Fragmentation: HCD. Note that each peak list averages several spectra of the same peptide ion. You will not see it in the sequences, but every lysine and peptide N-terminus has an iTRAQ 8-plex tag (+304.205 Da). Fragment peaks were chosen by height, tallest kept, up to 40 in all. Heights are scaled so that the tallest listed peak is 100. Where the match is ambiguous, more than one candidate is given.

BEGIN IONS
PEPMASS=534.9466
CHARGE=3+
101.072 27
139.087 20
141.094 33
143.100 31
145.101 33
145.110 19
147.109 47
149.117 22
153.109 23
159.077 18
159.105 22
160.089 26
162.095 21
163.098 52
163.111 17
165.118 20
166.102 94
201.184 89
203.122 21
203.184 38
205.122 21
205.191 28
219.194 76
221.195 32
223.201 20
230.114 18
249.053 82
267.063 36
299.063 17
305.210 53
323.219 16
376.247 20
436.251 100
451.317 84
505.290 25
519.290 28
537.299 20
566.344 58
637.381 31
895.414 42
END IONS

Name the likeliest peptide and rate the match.
  MTQDDAADK (confident, 99%)

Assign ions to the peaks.
* 101.072 = immonium Q
* 305.210 = intact tag
* 436.251 = b1+
* 451.317 = y1+
* 519.290 = b2-H2O+
* 537.299 = b2+
* 566.344 = y2+
* 637.381 = y3+
* 895.414 = b5+

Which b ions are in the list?
b1, b2 and b5.